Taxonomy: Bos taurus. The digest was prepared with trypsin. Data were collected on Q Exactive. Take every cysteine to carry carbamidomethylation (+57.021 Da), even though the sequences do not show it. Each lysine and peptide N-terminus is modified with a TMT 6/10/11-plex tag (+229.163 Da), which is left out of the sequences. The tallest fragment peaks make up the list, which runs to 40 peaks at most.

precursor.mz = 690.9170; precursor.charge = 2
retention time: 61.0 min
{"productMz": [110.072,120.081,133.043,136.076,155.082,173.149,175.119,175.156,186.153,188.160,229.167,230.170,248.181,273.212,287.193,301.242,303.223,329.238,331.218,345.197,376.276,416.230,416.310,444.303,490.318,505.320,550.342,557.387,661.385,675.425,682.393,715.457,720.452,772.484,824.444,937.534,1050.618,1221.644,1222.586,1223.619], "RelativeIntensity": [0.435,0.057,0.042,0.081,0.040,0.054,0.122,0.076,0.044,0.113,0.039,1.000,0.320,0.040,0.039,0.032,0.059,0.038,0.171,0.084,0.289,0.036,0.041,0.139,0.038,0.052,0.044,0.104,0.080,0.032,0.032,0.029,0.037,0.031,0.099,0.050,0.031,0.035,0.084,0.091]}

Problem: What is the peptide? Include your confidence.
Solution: TLIYNGNK (prob. 99%)

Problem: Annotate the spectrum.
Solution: 376.276: y(1), 490.318: y(2), 661.385: y(4), 824.444: y(5), 937.534: y(6), 1050.618: y(7), 331.218: b(1), 444.303: b(2), 557.387: b(3), 720.452: b(4), 303.223: a(1), 416.310: a(2), 136.076: immonium Y, 230.170: whole tag

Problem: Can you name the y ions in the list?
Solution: y1, y2, y4, y5, y6 and y7.

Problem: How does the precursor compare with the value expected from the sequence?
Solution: The expected m/z is 690.9162, making the error +1.2 ppm.

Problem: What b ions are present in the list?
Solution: b1, b2, b3 and b4.

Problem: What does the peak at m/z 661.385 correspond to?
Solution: Peak m/z 661.385 -> y(4): the last 4 residues (NGNK), charge 1+.